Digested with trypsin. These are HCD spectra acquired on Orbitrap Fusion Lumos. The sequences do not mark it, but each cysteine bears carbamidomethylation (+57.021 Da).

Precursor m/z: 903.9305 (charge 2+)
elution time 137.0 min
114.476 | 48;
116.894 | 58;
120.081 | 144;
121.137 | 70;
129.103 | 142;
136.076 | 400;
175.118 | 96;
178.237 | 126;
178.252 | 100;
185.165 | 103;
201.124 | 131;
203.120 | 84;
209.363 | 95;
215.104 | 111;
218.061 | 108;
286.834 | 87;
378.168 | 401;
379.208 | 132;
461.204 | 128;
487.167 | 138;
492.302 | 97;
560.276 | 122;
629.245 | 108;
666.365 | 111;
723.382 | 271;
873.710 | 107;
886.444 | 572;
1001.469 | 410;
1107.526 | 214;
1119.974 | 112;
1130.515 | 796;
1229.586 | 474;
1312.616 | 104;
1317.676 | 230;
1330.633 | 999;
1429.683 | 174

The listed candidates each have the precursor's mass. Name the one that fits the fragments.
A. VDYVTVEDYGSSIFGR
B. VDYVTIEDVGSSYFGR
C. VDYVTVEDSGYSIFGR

Result: A, VDYVTVEDYGSSIFGR. b and y ions matched: 13 for A, 7 for B and 11 for C.

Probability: 99%
Assigned peaks: 175.118 = y_1, 379.208 = y_3, 492.302 = y_4, 666.365 = y_6, 723.382 = y_7, 886.444 = y_8, 1001.469 = y_9, 1130.515 = y_10, 1229.586 = y_11, 1330.633 = y_12, 1429.683 = y_13, 215.104 = b_2, 378.168 = b_3, 1312.616 = y_12-18, 560.276 = b_5-18, 201.124 = internal-VT, 120.081 = imm F, 136.076 = imm Y